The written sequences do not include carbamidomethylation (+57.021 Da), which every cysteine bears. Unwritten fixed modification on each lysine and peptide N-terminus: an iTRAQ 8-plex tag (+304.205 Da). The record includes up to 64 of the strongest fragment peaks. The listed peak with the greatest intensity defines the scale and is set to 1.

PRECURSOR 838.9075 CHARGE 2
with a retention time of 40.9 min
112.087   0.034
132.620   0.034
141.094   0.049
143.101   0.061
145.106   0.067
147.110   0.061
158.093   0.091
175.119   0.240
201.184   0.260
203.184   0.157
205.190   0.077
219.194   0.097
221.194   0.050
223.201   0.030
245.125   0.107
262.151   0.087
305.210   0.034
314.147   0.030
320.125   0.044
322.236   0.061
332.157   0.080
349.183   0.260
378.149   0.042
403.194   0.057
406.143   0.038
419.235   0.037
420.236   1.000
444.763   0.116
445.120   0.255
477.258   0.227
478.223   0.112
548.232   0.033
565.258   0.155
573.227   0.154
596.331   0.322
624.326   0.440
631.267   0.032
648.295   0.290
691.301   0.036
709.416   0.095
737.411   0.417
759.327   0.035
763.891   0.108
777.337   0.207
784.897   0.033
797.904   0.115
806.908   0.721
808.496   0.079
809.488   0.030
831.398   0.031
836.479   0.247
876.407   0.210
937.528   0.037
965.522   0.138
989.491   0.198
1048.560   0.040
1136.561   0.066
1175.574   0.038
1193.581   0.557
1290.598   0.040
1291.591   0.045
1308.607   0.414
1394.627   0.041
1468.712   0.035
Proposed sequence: DGFLVEM(ox)SESSR
Posterior probability: 99%
Also possible: nothing close
Molecular formula: C63[13C]7H113N18[15N]O26S | Theoretical neutral mass: 1675.8030 Da | Matched intensity: 69% | Backbone bonds with an ion: 11 of 11 | Protein: Active breakpoint cluster region-related protein (Abr, A0A0G2JTR4) | Residues: 305-316 | Residues the ladder does not order: none
Fragment matches: {"112.09": "R-NH3 immonium", "158.09": "y1-NH3", "175.12": "y1", "245.13": "y2-NH3", "262.15": "y2", "305.21": "intact tag", "332.16": "y3-NH3", "349.18": "y3", "420.24": "b1", "477.26": "b2", "478.22": "y4", "548.23": "y5-NH3", "565.26": "y5", "596.33": "a3", "624.33": "b3", "648.30": "y6-CH4SO", "709.42": "a4", "737.41": "b4", "777.34": "y7-CH4SO", "806.91": "precursor-CH4SO 2+", "836.48": "b5", "876.41": "y8-CH4SO", "937.53": "a6", "965.52": "b6", "989.49": "y9-CH4SO", "1048.56": "b7-CH4SO", "1136.56": "y10-CH4SO", "1193.58": "y11-CH4SO"}

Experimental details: This sample is of Rattus rattus origin. Digestion of the proteins employed trypsin. Fragment spectra were generated by HCD and measured on LTQ Orbitrap Velos.